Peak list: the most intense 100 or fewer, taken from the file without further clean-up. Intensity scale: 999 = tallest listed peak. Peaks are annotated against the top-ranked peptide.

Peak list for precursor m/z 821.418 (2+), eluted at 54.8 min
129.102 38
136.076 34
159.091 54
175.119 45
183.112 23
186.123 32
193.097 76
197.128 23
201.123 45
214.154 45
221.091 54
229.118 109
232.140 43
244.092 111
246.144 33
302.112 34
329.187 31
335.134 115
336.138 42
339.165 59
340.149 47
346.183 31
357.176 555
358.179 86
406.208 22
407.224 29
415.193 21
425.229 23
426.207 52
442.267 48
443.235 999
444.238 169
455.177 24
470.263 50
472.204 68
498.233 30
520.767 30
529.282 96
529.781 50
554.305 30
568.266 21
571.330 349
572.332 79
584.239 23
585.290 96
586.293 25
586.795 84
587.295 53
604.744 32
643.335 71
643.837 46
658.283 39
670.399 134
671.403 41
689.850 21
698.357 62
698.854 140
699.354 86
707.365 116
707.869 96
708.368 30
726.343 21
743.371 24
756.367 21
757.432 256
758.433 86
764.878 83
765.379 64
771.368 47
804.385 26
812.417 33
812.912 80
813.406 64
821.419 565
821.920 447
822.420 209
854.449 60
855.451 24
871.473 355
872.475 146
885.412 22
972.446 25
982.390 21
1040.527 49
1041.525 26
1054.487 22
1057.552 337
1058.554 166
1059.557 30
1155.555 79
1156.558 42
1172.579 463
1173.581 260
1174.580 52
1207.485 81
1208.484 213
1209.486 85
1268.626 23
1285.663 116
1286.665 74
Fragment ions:
  175.12 y1 +R
  232.14 y2 +G
  346.18 y3 +N
  443.24 y4 +P
  571.33 y5 +K
  670.40 y6 +V
  757.43 y7 +S
  871.47 y8 +N
  1057.55 y9 +W
  529.28 y9²⁺
  1172.58 y10 +D
  586.80 y10²⁺
  1285.66 y11 +I
  643.34 y11²⁺
  707.37 y12²⁺ +Q
  764.88 y13²⁺ +D
  229.12 b2 +LD
  357.18 b3 +Q
  470.26 b4 +I
  585.29 b5 +D
  771.37 b6 +W
  885.41 b7 +N
  972.45 b8 +S
  426.21 y4-NH3
  554.31 y5-NH3
  854.45 y8-NH3
  1040.53 y9-NH3
  520.77 y9-NH3²⁺
  1155.56 y10-NH3
  1268.63 y11-NH3
  698.36 y12-H2O²⁺
  698.85 y12-NH3²⁺
  756.37 y13-NH3²⁺
  339.17 b3-H2O
  340.15 b3-NH3
  568.27 b5-NH3
  1054.49 b9-NH3
  201.12 a2
  442.27 a4
  743.37 a6
  812.42 precursor-H2O²⁺
  812.91 precursor-NH3²⁺
  821.42 precursor²⁺
  244.09 int. DQ
  302.11 int. DW
  472.20 int. DQID
  159.09 Imm-W
  358.18 b3 13C
  444.24 y4 13C
  529.78 y9²⁺ 13C
  572.33 y5 13C
  586.29 b5 13C
  587.30 y10²⁺ 13C
  643.84 y11²⁺ 13C
  671.40 y6 13C
  699.35 y12-NH3²⁺ 13C
  707.87 y12²⁺ 13C
  708.37 y12²⁺ 13C2
  758.43 y7 13C
  765.38 y13²⁺ 13C
  821.92 precursor²⁺ 13C
  822.42 precursor²⁺ 13C2
  855.45 y8-NH3 13C
  872.48 y8 13C
  1041.53 y9-NH3 13C
  1058.55 y9 13C
  1059.56 y9 13C2
  1156.56 y10-NH3 13C
  1173.58 y10 13C
  1174.58 y10 13C2
  1286.67 y11 13C
Proposed sequence: LDQIDWNSVKPNGR
Match probability: 99%
Lower-ranked matches: none in contention
Mods: none
Calculated monoisotopic mass: 1640.8271 Da
Share of listed intensity explained: 87%
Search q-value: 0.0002
Protein match: Alpha-glucosidase (susB, D8DXY7)
Protein positions: 337-350
Protein's organism: Segatella baroniae
Precursor neutral mass: 1640.821 Da

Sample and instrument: The sample comes from Segatella baroniae B14. Peptides were generated by digestion with trypsin. These are HCD spectra acquired on Q Exactive HF.